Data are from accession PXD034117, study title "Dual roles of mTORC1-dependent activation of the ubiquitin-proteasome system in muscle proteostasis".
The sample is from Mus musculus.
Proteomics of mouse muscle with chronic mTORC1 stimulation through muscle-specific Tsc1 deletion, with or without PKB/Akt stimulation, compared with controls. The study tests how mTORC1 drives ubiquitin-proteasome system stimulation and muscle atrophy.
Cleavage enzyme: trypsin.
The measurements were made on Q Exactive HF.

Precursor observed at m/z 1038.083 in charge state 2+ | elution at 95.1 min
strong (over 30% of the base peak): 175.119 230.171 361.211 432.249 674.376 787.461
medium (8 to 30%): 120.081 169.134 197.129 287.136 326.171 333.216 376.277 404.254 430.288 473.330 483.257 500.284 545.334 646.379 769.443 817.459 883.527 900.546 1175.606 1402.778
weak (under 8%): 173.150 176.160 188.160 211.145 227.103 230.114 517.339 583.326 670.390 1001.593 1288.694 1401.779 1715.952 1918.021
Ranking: {"(+229.16)-MALELLTQEFGIPVER": "99%"}
Mods: a TMT 6/10/11-plex tag on the N-terminus
Molecular formula: C91[13C]4H156N21[15N]O27S
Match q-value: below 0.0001
Source protein: Alanine--tRNA ligase, cytoplasmic (Aars1, Q8BGQ7)
Location: 117-132
Measured neutral mass: 2074.151 Da
Order not shown by the fragments: Q8-E9, G11-I12, P13-E15
Assignments:
mz,ion
230.171,cleaved tag
674.376,b4
432.249,b2
361.211,b1
175.119,y1
787.461,b5
500.284,y4
545.334,b3
197.129,internal PV
333.216,a1
169.134,internal PV-CO
483.257,y4-NH3
900.546,b6
817.459,y7
404.254,a2
120.081,immonium F
769.443,b5-H2O
326.171,internal PVE
646.379,a4
1175.606,y10
287.136,y2-NH3
1402.778,y12 iso1
517.339,a3
1001.593,b7
670.390,y6
1288.694,y11
230.114,internal TQ
1401.779,y12
211.145,internal IP